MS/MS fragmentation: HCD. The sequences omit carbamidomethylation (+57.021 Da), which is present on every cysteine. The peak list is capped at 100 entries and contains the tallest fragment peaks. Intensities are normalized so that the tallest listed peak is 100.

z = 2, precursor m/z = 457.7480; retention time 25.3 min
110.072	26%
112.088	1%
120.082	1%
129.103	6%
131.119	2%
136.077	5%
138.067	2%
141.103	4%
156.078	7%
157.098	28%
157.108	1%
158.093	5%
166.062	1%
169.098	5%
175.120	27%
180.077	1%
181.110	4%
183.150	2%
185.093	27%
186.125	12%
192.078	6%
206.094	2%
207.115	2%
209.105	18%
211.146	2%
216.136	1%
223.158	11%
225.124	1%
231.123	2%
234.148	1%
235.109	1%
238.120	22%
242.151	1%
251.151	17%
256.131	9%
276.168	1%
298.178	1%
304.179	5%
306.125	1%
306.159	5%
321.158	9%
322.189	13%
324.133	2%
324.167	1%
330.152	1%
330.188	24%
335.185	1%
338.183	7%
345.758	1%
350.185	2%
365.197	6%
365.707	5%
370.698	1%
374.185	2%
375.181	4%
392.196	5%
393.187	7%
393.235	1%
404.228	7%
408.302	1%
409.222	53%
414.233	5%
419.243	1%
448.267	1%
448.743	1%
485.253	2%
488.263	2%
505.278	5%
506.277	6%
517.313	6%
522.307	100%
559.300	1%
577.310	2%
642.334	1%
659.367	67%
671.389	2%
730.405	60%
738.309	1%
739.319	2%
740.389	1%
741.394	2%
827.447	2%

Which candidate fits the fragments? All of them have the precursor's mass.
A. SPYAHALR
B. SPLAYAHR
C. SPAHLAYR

Option C, SPAHLAYR. The b and y ions that match come to 6 for A, 7 for B and 14 for C.

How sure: 0.99
Annotation:
522.307,y4
659.367,y5
730.405,y6
409.222,y3
157.098,a2
185.093,b2
175.120,y1
110.072,imm(H)
330.188,y5²⁺
238.120,b3-H2O
209.105,int(AH)
251.151,int(HL)
322.189,int(AHL)
223.158,int(HL-CO)
321.158,y2-NH3
256.131,b3
393.187,b4
338.183,y2
365.197,a4
506.277,b5
505.278,y4-NH3
365.707,y6²⁺
306.159,int(PAH)
414.233,y7²⁺
136.077,imm(Y)
158.093,y1-NH3
392.196,y3-NH3
169.098,int(PA)
181.110,int(AH-CO)
375.181,b4-H2O
141.103,int(PA-CO)
207.115,int(AY-CO)
488.263,b5-H2O
485.253,int(HLAY)
577.310,b6
559.300,b6-H2O
419.243,int(PAHL)
642.334,y5-NH3
112.088,imm(R-NH3)
157.108,y1-H2O
448.743,precursor-H2O²⁺
235.109,int(AY)